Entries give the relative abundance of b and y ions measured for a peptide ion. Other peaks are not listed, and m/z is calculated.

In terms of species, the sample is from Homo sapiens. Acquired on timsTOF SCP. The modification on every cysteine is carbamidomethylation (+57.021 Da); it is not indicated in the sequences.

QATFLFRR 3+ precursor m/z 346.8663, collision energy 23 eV
<pre>
[296.190] 531 (y4++)
[369.724] 770 (y5++)
[420.248] 999 (y6++)
[432.740] 666 (b7++)
[455.767] 770 (y7++)
[478.288] 541 (y3)
[591.373] 343 (y4)
[738.441] 520 (y5)
</pre>

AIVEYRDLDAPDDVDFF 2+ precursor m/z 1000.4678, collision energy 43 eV
<pre>
[284.197] 999 (b3)
[313.155] 573 (y2)
[413.239] 759 (b4)
[428.182] 693 (y3)
[527.250] 919 (y4)
[732.404] 320 (b6)
[757.304] 266 (y6)
[847.431] 813 (b7)
[854.357] 639 (y7)
[925.394] 613 (y8)
[960.515] 146 (b8)
[1075.542] 773 (b9)
[1146.579] 386 (b10)
</pre>

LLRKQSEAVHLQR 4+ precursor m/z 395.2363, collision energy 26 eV
<pre>
[277.164] 930 (y4++)
[303.178] 999 (y2)
[326.698] 551 (y5++)
[383.277] 310 (b3)
[416.262] 804 (y3)
[463.775] 620 (b8++)
[511.371] 287 (b4)
[553.320] 827 (y4)
[652.389] 678 (y5)
[723.426] 436 (y6)
</pre>

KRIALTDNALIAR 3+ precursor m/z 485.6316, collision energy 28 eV
<pre>
[246.156] 417 (y2)
[342.232] 189 (b6++)
[359.240] 275 (y3)
[398.287] 385 (b3)
[399.745] 999 (b7++)
[469.325] 464 (b4)
[472.324] 810 (y4)
[543.361] 205 (y5)
[582.409] 370 (b5)
[657.404] 228 (y6)
[683.456] 338 (b6)
[772.431] 220 (y7)
[873.479] 535 (y8)
[912.526] 409 (b8)
</pre>

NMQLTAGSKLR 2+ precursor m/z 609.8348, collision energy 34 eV
<pre>
[246.091] 318 (b2)
[374.149] 999 (b3)
[416.298] 125 (y3)
[487.233] 250 (b4)
[503.330] 284 (y4)
[560.352] 449 (y5)
[588.281] 57 (b5)
[631.389] 624 (y6)
[659.318] 165 (b6)
[732.436] 431 (y7)
[845.520] 437 (y8)
[973.579] 284 (y9)
</pre>

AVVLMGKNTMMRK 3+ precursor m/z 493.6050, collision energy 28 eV
<pre>
[270.181] 492 (b3)
[383.265] 613 (b4)
[390.696] 515 (y6++)
[434.254] 416 (y3)
[454.744] 681 (y7++)
[483.255] 840 (y8++)
[548.775] 734 (y9++)
[565.295] 515 (y4)
[605.317] 431 (y10++)
[654.851] 999 (y11++)
[666.343] 500 (y5)
[704.385] 250 (y12++)
[780.385] 348 (y6)
[908.480] 151 (y7)
[965.502] 454 (y8)
[1096.542] 220 (y9)
</pre>

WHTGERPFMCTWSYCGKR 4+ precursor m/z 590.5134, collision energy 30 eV
<pre>
[260.637] 806 (y4++)
[324.146] 640 (b2)
[360.235] 430 (y3)
[384.183] 579 (b6++)
[385.684] 447 (y6++)
[425.193] 646 (b3)
[478.724] 502 (y7++)
[482.215] 237 (b4)
[506.243] 276 (b8++)
[520.266] 911 (y4)
[571.764] 260 (b9++)
[609.263] 359 (y9++)
[651.779] 265 (b10++)
[683.329] 364 (y5)
[702.303] 381 (b11++)
[748.318] 292 (y11++)
[770.361] 999 (y6)
[956.441] 353 (y7)
[967.927] 486 (y15++)
[1057.488] 110 (y8)
</pre>

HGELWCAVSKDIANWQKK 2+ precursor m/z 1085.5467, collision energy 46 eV
<pre>
[275.208] 779 (y2)
[324.130] 691 (b3)
[403.266] 999 (y3)
[437.214] 735 (b4)
[589.346] 588 (y4)
[623.294] 764 (b5)
[703.389] 470 (y5)
[774.426] 500 (y6)
[953.430] 558 (b8)
[1040.462] 162 (b9)
</pre>

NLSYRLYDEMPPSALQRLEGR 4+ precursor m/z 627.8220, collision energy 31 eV
<pre>
[228.134] 251 (b2)
[471.778] 419 (y8++)
[474.267] 361 (y4)
[515.294] 575 (y9++)
[563.820] 403 (y10++)
[612.346] 999 (y11++)
[677.867] 225 (y12++)
[758.427] 94 (y6)
[799.901] 288 (y14++)
[1025.505] 303 (b8)
</pre>

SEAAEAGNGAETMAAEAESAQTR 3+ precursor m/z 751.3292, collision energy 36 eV
<pre>
[217.082] 273 (b2)
[276.167] 437 (y2)
[288.119] 999 (b3)
[359.156] 311 (b4)
[381.691] 377 (y7++)
[404.225] 366 (y3)
[446.212] 120 (y8++)
[475.262] 666 (y4)
[481.731] 349 (y9++)
[488.199] 622 (b5)
[517.249] 284 (y10++)
[559.236] 459 (b6)
[562.294] 682 (y5)
[616.257] 377 (b7)
[691.337] 797 (y6)
[730.300] 98 (b8)
[733.333] 251 (y14++)
[762.374] 682 (y7)
[787.322] 317 (b9)
[847.376] 229 (y17++)
[858.359] 158 (b10)
[891.417] 595 (y8)
[962.454] 775 (y9)
[987.401] 262 (b11)
[1033.491] 104 (y10)
[1088.449] 136 (b12)
[1394.622] 164 (y13)
</pre>

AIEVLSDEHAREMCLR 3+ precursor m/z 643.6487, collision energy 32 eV
<pre>
[288.203] 99 (y2)
[314.171] 376 (b3)
[413.239] 295 (b4)
[432.713] 229 (y6++)
[448.234] 89 (y3)
[468.231] 86 (y7++)
[526.324] 109 (b5)
[536.761] 394 (y8++)
[579.274] 86 (y4)
[601.282] 478 (y9++)
[611.315] 191 (b11++)
[613.356] 168 (b6)
[658.795] 155 (y10++)
[702.311] 440 (y11++)
[708.317] 84 (y5)
[758.853] 999 (y12++)
[808.388] 241 (y13++)
[857.425] 127 (b8)
[864.418] 153 (y6)
[872.909] 747 (y14++)
[877.914] 180 (b15++)
</pre>